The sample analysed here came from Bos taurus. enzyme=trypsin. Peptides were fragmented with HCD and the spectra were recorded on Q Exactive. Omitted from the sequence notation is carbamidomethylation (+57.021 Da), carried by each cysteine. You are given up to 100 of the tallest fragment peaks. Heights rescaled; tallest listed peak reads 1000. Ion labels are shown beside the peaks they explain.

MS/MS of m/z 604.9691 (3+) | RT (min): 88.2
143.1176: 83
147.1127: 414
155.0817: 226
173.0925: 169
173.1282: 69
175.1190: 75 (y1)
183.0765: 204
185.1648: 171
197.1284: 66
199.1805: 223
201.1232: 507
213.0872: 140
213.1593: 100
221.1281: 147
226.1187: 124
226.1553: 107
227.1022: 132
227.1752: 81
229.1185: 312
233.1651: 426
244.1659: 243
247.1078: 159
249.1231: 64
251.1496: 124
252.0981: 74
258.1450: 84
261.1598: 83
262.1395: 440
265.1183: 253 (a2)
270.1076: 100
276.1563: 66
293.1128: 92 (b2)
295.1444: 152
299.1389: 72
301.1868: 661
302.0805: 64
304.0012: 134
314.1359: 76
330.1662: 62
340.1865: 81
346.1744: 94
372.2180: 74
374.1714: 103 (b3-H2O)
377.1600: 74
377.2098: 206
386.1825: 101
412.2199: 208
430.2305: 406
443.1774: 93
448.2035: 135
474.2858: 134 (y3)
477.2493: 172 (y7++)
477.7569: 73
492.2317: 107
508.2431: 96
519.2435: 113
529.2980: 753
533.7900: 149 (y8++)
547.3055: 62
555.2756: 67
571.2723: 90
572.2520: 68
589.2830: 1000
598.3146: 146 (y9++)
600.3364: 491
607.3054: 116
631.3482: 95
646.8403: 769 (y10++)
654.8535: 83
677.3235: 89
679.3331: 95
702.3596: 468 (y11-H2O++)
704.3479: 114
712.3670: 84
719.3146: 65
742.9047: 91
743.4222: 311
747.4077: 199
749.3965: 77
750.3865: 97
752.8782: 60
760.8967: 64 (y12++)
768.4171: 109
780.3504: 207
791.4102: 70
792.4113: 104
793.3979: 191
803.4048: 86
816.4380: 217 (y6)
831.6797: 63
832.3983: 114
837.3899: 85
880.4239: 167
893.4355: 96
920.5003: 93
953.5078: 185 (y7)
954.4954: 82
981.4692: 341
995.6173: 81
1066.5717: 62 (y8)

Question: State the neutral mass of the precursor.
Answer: Multiplying (m/z − 1.00728) by 3 gives a neutral mass of 1811.885 Da.

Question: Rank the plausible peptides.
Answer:
- EYVEPELHINDLWR - high, 99%

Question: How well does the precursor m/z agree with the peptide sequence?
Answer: Theoretical m/z 604.9687; mass error +0.7 ppm.

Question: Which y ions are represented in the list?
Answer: y1, y3, y6, y7, y8, y9, y10 and y12.

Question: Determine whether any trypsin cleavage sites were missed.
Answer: Missed sites: 0.